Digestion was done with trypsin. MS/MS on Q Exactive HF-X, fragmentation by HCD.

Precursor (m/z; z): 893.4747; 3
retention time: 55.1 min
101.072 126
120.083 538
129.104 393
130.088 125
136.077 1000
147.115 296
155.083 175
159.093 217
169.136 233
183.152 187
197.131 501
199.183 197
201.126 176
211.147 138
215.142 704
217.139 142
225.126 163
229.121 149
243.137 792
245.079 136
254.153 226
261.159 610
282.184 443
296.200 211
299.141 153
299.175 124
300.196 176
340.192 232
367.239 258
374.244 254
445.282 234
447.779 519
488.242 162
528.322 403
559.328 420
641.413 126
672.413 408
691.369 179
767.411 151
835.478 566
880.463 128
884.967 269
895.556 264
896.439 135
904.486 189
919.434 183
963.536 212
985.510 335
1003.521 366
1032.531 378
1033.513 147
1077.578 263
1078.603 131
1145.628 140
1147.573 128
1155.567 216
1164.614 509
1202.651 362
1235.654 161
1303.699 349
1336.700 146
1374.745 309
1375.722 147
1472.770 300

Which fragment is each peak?
ion	m/z
y1	147.115
y2	261.159
y3	374.244
y4	445.282
y5	559.328
y6	672.413
y7	835.478
y8	963.536
y9	1077.578
y10	1164.614
y11	1235.654
y12	1336.700
b2	243.137
b8	1003.521
y1-H2O	129.104
y1-NH3	130.088
b2-H2O	225.126
b8-H2O	985.510
a2	215.142
internal-PI-CO	183.152
internal-ID-CO	201.126
internal-PI	211.147
internal-ID	229.121
internal-DE	245.079
internal-LNA	299.175
internal-PIE	340.192
imm(Q)	101.072
imm(F)	120.083
imm(Y)	136.077

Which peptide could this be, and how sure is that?
ELIDEQKFPIETASNQYLNALNK, probability 99%

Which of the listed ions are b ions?
b2 and b8.

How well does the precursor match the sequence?
Taking 893.4606 as the calculated m/z, the error equals +15.8 ppm.

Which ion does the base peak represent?
The ion observed at m/z 136.077 is imm(Y). It represents the immonium ion of tyrosine.